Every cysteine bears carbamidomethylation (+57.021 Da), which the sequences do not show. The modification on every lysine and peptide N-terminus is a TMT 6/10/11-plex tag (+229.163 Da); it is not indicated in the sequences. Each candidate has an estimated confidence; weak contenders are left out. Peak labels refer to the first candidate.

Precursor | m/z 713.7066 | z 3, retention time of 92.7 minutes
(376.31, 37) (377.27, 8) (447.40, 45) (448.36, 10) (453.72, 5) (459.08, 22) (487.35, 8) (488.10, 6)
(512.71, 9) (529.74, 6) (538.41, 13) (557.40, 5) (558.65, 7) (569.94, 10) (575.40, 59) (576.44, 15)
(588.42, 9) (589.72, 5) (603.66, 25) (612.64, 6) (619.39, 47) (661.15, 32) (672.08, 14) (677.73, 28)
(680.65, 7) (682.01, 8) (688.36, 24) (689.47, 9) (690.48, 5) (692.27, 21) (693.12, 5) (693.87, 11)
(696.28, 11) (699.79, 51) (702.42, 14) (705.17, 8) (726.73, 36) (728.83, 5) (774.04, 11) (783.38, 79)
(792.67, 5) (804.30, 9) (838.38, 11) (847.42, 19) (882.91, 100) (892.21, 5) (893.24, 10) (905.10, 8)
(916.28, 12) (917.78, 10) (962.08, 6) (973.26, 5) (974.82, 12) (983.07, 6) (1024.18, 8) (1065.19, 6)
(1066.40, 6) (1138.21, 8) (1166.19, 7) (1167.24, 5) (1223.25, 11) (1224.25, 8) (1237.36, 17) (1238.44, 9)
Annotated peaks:
376.31 → y1
447.40 → y2
575.40 → y3
688.36 → y4
459.08 → y6^2
487.35 → y7^2
588.42 → b3
804.30 → b5
612.64 → b9^2
661.15 → b10^2
726.73 → b11^2
882.91 → b14^2
557.40 → y3-H2O
774.04 → b12-H2O^2
377.27 → y1+i
448.36 → y2+i
576.44 → y3+i
689.47 → y4+i
Peptide: MQVSETCTGPMLQAK
Estimated confidence: 99%
Alternative assignments: none
Modifications: only the fixed ones | Formula: C84[13C]8H157N21[15N]2O28S3 | Error: +1.9 ppm | Share of listed intensity explained: 43% | Protein match: Protein POF1B (POF1B, Q8WVV4) | Position in protein: 438-452 | Species: Homo sapiens | Observed mass: 2138.098 Da

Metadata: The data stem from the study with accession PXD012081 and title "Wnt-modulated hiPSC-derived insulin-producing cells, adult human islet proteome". Taxon: Homo sapiens. Protease: trypsin. Precursors were fragmented using CID; instrument: Orbitrap Fusion. Expect fragment mass errors of up to 0.5 m/z.